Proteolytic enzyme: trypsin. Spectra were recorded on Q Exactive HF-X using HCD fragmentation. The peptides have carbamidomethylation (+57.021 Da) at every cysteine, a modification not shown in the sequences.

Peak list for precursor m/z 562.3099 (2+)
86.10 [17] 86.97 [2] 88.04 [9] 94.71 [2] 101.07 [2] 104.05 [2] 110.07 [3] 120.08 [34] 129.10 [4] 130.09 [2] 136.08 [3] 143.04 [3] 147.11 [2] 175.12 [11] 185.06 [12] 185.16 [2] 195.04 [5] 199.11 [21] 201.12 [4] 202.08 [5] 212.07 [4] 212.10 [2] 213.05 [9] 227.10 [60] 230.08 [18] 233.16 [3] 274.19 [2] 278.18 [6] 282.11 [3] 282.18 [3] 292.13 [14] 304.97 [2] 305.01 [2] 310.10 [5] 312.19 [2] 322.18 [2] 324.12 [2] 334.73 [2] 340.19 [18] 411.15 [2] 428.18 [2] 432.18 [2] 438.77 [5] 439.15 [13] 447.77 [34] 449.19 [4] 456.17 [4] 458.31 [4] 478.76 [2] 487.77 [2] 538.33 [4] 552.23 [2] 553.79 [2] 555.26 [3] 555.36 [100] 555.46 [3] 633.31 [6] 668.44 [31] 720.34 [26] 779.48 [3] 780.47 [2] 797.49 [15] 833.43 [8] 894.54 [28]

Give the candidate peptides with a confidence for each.
DNPELPALVR 99%

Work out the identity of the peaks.
86.10 -> immonium L/I | 88.04 -> a1 | 175.12 -> y1 | 199.11 -> internal PE-CO | 202.08 -> a2 | 212.07 -> b2-H2O | 212.10 -> internal NP | 213.05 -> b2-NH3 | 227.10 -> internal PE | 230.08 -> b2 | 274.19 -> y2 | 278.18 -> y5^2 | 282.18 -> internal LPA | 310.10 -> b3-NH3 | 334.73 -> y6^2 | 340.19 -> internal PEL | 428.18 -> a4 | 438.77 -> y8-H2O^2 | 439.15 -> b4-NH3 | 447.77 -> y8^2 | 456.17 -> b4 | 458.31 -> y4 | 538.33 -> y5-NH3 | 552.23 -> b5-NH3 | 555.36 -> y5 | 668.44 -> y6 | 779.48 -> y7-H2O | 797.49 -> y7 | 894.54 -> y8

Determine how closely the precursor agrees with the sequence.
theoretical_mz=562.3089; error=+1.7 ppm.

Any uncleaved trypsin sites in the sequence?
Count: 0.

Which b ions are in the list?
b2 and b4.

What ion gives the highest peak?
The annotation at m/z 555.36 is y5, which stands for the last 5 residues (PALVR), charge 1+.